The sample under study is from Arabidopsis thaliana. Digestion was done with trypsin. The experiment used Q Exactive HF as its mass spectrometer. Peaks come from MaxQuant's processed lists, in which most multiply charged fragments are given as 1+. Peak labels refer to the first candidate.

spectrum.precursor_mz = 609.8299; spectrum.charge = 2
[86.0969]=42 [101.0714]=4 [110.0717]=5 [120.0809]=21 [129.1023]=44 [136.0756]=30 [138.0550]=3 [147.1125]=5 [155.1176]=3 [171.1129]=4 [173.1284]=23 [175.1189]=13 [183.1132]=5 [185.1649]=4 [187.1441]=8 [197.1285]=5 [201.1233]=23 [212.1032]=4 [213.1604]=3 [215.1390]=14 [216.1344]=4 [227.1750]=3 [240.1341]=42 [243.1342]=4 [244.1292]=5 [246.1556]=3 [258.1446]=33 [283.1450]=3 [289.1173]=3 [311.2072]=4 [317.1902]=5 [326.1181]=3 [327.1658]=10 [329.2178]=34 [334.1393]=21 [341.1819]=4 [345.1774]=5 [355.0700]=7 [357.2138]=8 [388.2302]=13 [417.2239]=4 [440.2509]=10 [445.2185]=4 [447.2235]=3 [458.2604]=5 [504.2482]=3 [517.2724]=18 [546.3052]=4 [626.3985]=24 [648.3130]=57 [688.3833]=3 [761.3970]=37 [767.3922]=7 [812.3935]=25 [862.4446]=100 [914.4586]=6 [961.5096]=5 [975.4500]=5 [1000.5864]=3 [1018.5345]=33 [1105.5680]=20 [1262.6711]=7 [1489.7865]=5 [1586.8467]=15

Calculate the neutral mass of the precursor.
1217.645 Da = 2 × (m/z − 1.00728).

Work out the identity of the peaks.
175.1189  y1 +R
246.1556  y2 +A
317.1902  y3 +A
388.2302  y4 +A
517.2724  y5 +E
648.3130  y6 +M
761.3970  y7 +I
862.4446  y8 +T
961.5096  y9 +V
1018.5345  y10 +G
1105.5680  y11 +S
201.1233  b2 +LS
258.1446  b3 +G
357.2138  b4 +V
458.2604  b5 +T
183.1132  b2-18
240.1341  b3-18
440.2509  b5-18
173.1284  a2
329.2178  a4
187.1441  internal-TI-28
197.1285  internal-TI-18
215.1390  internal-TI
244.1292  internal-SGV
345.1774  internal-SGVT
86.0969  immonium L/I

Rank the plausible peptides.
#1 LSGVTIMEAAAR [confident]

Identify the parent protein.
Methylcrotonoyl-CoA carboxylase subunit alpha, mitochondrial (MCCA, Q42523), residues 97 to 108 (other genes whose proteins hold it: 2).

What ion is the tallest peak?
The peak at m/z 862.4446 is y8: the last 8 residues (TIMEAAAR), charge 1+.

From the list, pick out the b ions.
b2, b3, b4 and b5.

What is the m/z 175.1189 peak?
The peak at m/z 175.1189 is the ion y1, which here means the last residue (R), charge 1+.